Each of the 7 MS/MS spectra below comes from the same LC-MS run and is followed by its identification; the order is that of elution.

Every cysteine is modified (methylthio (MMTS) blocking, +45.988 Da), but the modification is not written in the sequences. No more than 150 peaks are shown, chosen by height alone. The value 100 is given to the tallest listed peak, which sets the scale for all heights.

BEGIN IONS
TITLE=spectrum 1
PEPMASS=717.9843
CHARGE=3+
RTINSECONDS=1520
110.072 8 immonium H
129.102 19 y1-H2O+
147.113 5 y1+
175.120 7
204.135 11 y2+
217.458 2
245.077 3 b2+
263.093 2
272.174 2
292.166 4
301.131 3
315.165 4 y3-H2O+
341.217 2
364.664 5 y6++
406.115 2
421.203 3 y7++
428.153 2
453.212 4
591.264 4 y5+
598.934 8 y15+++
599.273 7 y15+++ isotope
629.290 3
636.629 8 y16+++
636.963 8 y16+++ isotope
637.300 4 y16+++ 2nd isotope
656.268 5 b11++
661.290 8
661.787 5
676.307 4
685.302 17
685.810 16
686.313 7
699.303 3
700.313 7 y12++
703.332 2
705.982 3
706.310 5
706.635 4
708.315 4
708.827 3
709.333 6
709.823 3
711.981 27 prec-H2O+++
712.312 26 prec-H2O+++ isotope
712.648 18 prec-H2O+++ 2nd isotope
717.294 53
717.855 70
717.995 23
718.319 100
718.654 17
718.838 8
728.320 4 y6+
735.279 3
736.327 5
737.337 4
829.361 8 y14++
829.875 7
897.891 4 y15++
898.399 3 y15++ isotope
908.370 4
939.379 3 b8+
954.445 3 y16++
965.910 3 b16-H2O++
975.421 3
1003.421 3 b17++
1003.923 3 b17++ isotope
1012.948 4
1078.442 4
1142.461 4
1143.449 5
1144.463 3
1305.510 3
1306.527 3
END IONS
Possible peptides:
1. EDLHEEEGKEDLHEEEGK, 99%

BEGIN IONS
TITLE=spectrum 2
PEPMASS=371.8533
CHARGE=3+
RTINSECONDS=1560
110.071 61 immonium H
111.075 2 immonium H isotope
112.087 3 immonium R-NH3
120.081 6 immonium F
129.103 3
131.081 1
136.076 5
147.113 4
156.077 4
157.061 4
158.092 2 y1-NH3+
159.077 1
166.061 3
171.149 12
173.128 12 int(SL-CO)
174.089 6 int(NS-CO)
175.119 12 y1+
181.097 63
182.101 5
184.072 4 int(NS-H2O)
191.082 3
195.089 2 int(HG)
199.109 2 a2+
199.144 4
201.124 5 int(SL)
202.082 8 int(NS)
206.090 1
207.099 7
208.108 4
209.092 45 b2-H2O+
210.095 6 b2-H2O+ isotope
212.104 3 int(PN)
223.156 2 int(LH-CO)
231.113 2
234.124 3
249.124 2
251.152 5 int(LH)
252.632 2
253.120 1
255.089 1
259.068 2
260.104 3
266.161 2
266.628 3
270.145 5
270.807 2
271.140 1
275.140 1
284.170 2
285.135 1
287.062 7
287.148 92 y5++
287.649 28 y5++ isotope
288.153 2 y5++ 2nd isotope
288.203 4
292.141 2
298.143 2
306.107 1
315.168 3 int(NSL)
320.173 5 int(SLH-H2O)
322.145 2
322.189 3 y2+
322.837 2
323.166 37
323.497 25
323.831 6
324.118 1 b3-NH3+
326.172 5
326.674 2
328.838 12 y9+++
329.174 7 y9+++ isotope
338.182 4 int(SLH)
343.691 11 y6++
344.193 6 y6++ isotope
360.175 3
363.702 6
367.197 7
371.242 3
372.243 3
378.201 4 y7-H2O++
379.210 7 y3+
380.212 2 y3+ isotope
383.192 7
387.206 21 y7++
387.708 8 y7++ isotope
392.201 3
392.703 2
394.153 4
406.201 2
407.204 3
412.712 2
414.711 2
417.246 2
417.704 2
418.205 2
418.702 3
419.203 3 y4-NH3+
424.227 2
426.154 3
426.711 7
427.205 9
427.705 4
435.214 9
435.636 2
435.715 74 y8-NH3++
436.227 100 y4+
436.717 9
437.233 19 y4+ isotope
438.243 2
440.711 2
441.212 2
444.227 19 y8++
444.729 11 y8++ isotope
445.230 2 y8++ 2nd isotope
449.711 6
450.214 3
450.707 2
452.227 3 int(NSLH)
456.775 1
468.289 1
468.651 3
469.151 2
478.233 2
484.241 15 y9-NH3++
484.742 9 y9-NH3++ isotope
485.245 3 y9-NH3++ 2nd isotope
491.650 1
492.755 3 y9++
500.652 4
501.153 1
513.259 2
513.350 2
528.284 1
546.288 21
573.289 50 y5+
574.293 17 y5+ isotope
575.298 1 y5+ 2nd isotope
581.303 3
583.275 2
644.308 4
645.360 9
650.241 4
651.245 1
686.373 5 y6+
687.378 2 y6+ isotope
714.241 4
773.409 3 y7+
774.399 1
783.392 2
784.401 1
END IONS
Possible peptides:
1. EPNSLHGGFR, 99%

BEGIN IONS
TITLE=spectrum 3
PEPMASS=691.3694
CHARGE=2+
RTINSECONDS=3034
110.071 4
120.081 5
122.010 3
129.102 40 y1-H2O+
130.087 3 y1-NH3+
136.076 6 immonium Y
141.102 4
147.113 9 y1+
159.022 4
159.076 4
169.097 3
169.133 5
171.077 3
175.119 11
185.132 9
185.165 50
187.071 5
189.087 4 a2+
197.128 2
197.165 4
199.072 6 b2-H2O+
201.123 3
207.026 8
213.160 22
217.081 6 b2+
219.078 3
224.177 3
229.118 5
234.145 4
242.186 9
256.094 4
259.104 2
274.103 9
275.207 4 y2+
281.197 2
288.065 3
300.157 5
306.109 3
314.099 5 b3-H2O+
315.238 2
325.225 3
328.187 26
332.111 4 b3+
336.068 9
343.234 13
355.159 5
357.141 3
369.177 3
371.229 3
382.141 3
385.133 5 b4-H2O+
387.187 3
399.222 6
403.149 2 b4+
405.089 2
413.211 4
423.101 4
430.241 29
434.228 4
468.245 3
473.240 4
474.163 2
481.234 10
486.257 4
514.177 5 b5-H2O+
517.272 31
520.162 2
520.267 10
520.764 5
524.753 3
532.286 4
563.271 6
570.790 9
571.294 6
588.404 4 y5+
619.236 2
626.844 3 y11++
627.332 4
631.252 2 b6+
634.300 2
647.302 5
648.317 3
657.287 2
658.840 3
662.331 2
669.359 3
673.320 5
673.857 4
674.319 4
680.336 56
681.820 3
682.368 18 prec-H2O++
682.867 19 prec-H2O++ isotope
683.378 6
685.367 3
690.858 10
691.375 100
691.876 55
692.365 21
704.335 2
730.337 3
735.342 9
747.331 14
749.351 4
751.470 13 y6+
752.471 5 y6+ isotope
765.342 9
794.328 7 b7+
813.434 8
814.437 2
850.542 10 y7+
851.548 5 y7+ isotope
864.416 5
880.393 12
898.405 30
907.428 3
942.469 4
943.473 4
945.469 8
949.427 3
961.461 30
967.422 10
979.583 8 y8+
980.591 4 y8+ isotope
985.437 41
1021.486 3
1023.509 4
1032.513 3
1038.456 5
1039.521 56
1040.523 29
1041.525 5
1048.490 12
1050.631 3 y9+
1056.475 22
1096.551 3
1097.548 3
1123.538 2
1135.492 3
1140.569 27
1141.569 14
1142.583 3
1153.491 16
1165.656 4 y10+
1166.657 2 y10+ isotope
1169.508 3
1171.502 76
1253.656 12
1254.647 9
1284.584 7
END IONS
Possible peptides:
1. ESDAEVYSIIKK, 90%
Apparently also in the isolation window: KLTPEQFYVTR/2 at m/z 691.38, with 175.12 y1+ | 242.19 b2+ | 343.23 b3+ | 685.37 y5+ | 942.47 y7+ | 1039.52 y8+ | 1140.57 y9+ | 1253.66 y10+

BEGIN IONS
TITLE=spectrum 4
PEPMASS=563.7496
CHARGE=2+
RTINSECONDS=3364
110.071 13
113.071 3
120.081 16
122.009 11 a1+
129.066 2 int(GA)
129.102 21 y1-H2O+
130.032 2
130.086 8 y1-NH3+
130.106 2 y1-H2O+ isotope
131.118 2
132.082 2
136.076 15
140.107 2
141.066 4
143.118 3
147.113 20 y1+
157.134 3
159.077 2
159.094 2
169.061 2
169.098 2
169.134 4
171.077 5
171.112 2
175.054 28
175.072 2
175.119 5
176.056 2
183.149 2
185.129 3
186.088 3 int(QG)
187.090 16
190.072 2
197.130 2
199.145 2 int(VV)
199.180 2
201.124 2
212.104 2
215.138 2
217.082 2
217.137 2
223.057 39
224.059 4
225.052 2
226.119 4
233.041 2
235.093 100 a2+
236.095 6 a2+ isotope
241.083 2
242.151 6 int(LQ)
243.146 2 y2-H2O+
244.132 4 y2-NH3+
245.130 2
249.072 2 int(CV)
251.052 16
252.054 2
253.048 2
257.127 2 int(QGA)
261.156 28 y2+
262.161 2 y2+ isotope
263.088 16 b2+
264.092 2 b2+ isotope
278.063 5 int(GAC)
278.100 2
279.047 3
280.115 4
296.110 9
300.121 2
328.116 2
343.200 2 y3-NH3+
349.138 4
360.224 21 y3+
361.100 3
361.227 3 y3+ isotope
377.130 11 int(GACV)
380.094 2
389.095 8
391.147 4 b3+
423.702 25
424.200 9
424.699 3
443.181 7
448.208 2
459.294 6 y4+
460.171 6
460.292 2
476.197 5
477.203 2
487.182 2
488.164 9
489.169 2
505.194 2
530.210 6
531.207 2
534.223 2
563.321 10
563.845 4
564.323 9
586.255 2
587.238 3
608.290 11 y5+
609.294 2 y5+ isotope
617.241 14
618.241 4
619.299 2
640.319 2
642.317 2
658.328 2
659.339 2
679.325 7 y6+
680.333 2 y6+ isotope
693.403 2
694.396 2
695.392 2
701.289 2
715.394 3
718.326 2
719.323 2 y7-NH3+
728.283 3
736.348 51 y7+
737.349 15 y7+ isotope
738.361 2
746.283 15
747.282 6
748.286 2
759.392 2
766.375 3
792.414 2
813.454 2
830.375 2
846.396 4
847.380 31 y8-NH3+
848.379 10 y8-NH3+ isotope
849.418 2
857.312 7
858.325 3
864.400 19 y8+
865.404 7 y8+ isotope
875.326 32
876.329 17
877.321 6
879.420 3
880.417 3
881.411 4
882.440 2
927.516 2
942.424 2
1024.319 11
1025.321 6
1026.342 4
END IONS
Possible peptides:
1. CLQGACVVNK, 99%

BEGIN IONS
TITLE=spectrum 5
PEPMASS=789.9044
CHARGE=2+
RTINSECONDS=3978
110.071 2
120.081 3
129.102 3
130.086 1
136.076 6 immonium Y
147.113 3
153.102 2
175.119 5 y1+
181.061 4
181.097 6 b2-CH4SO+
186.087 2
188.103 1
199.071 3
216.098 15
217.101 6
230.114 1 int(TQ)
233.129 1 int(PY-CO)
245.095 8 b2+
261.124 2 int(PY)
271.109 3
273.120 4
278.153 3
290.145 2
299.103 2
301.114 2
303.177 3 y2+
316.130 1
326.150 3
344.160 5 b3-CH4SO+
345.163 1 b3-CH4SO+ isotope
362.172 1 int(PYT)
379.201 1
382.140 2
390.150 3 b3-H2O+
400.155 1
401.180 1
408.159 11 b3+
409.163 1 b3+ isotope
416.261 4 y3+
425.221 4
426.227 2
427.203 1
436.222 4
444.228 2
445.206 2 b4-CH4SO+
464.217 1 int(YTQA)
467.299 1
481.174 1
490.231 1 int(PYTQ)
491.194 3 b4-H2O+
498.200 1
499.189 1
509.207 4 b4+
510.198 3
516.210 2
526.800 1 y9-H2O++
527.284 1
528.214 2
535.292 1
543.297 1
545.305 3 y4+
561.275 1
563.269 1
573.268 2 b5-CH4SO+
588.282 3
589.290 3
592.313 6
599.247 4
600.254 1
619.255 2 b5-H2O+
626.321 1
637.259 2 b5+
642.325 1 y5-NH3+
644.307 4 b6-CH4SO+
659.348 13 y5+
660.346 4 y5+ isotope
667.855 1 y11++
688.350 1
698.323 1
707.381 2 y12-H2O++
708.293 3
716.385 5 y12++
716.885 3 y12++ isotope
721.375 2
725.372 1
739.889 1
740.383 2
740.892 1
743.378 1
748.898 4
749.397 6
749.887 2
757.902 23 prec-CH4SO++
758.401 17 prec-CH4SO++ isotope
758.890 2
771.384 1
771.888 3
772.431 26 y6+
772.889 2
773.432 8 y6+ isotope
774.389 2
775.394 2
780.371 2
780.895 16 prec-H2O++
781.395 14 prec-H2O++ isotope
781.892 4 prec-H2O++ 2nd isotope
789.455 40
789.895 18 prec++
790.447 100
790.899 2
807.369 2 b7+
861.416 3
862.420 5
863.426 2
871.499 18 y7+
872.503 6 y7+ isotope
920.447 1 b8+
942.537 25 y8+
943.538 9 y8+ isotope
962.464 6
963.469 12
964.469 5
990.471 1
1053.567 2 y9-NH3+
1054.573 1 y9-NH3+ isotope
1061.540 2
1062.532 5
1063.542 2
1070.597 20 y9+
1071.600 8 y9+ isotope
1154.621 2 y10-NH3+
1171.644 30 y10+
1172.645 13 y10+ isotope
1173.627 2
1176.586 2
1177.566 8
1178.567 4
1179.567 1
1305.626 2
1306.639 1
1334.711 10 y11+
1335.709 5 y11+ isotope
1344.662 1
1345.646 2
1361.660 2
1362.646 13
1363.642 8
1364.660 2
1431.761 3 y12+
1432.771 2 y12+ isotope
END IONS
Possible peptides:
1. M[Oxidation]PYTQAVINEIQR, 99%

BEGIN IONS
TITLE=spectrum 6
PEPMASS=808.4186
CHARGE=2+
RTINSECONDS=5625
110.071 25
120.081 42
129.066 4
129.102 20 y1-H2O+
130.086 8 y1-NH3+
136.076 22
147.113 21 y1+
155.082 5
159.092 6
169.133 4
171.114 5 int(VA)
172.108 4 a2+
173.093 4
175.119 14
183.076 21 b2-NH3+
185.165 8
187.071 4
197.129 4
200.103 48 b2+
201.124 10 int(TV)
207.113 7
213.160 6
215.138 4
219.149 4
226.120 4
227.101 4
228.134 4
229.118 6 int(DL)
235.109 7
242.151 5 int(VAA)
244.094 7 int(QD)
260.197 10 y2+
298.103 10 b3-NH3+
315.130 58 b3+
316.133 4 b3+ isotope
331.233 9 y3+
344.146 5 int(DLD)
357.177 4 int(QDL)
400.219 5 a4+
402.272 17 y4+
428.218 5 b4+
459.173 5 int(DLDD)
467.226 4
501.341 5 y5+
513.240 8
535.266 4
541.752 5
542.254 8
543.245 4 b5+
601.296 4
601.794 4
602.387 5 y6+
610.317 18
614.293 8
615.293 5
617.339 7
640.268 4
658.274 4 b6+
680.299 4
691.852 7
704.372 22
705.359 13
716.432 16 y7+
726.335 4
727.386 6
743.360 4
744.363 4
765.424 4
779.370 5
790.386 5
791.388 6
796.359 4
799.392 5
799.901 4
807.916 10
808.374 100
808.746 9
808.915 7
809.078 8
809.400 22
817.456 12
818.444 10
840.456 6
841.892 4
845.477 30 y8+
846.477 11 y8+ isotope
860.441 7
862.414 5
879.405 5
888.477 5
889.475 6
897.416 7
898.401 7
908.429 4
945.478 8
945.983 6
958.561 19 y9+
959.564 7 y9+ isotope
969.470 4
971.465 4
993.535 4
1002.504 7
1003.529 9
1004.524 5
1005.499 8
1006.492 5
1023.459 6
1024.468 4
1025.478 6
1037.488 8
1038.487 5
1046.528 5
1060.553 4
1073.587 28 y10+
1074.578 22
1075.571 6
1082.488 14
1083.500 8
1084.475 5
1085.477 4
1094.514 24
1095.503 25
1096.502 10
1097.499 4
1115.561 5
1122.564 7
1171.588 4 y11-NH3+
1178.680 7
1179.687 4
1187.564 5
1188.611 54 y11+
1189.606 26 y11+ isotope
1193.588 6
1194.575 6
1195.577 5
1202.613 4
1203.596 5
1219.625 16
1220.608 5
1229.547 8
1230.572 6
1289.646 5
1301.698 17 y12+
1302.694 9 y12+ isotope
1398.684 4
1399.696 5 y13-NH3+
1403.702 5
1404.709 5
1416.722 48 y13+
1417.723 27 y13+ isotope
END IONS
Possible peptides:
1. AQDLDDLENTVAALK, 99%

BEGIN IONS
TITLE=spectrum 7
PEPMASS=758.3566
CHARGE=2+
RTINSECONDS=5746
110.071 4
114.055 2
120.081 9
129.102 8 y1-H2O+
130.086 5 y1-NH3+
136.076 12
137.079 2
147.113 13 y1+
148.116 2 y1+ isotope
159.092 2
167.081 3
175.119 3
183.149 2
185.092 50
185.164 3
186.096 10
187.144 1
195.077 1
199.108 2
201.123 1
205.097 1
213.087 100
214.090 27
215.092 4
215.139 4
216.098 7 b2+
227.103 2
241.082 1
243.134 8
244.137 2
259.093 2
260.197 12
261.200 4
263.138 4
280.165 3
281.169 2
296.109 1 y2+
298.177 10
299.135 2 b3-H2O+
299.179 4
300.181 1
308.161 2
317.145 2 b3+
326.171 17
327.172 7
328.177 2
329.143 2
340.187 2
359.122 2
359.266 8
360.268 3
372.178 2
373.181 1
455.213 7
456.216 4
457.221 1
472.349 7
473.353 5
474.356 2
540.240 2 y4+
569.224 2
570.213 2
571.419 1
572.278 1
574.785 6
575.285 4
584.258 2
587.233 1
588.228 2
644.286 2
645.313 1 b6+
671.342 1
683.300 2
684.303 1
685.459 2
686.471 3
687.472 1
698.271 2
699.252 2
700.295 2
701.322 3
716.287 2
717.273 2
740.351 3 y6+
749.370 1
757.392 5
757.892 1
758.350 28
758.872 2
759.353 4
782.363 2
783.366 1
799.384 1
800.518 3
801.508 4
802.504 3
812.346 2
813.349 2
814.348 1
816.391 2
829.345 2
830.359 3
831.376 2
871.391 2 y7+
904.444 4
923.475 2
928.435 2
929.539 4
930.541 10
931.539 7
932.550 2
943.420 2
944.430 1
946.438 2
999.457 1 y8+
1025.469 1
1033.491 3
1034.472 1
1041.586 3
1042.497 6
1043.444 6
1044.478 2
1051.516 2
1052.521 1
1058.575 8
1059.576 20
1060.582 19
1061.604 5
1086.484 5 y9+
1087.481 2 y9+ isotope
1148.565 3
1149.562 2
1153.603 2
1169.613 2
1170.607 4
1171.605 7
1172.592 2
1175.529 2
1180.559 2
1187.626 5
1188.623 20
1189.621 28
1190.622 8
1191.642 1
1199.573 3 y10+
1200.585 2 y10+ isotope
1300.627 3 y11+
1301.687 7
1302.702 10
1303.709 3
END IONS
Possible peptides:
1. SQTLSQMTVMLCK, 90%

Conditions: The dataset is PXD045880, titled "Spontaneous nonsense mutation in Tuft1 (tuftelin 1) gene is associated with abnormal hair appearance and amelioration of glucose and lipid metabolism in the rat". The sample was taken from Rattus norvegicus. The sample: strain: BXH6 recombinant inbred; material: liver; genotype: wild type. Protease used: trypsin. Fragmentation: HCD; instrument: Orbitrap Exploris 480.